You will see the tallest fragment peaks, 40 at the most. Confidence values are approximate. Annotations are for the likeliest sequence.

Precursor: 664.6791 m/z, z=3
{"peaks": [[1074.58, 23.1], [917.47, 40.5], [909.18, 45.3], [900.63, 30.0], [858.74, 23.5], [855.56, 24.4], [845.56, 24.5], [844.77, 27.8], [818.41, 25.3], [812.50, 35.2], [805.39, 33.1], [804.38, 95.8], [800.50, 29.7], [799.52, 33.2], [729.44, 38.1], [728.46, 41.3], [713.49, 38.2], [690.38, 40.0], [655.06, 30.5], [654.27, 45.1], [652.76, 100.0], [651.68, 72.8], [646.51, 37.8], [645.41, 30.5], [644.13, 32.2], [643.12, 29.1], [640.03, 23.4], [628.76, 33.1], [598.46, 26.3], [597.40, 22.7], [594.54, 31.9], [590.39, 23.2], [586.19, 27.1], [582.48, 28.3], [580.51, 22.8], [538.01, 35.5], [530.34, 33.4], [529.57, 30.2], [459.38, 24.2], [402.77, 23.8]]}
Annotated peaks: nothing assigned
Proposed sequence: unidentified
Measured neutral mass: 1991.015 Da

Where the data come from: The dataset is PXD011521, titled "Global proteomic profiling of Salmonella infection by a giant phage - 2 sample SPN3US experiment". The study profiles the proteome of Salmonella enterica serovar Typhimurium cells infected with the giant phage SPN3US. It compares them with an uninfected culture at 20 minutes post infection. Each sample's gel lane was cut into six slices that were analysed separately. The peptides come from proteins digested with trypsin. Instrument: LTQ Orbitrap Velos. The fragment scans are low resolution (about ±0.5 m/z).